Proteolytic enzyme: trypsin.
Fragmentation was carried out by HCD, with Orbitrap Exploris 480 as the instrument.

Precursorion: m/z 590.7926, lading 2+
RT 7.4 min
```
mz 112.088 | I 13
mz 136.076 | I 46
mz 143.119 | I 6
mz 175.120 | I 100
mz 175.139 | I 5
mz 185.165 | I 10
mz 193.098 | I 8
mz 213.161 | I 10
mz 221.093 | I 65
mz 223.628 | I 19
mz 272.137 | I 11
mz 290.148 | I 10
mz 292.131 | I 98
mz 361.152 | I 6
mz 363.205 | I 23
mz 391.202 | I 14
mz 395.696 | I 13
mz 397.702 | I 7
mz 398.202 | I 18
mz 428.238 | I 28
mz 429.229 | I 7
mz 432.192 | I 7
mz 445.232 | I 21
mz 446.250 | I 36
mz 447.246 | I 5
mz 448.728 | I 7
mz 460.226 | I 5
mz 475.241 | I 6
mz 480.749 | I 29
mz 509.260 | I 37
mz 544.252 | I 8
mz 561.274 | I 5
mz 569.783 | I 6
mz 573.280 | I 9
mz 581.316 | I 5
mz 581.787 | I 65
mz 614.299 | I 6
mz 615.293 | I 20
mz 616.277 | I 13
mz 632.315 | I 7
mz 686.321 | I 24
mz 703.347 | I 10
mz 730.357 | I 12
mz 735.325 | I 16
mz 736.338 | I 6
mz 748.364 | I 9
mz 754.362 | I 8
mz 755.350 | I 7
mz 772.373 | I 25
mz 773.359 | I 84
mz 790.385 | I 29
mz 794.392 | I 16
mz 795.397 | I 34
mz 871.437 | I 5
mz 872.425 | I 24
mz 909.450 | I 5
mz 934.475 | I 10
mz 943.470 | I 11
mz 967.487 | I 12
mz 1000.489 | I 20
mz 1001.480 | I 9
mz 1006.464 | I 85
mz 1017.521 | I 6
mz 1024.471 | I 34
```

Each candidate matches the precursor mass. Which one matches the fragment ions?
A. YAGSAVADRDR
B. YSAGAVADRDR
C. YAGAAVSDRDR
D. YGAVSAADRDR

D; YGAVSAADRDR. Per candidate, the matched b and y ions number 11 for A, 9 for B, 10 for C and 16 for D.

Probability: 99%
Ion assignments:
112.088 → imm. R-NH3
136.076 → imm. Y
175.120 → y_1
193.098 → a_2
221.093 → b_2
272.137 → y_2-H2O
290.148 → y_2
292.131 → b_3
363.205 → a_4
391.202 → b_4
395.696 → y_7^2+
428.238 → y_3-H2O
445.232 → y_8^2+
446.250 → y_3
460.226 → b_5-H2O
480.749 → y_9^2+
509.260 → y_10^2+
544.252 → y_4-NH3
561.274 → y_4
581.787 → parent-H2O^2+
614.299 → y_5-H2O
615.293 → y_5-NH3
632.315 → y_5
686.321 → y_6-NH3
703.347 → y_6
772.373 → y_7-H2O
773.359 → y_7-NH3
790.385 → y_7
871.437 → y_8-H2O
872.425 → y_8-NH3
943.470 → y_9-NH3
1000.489 → y_10-NH3
1006.464 → b_10
1017.521 → y_10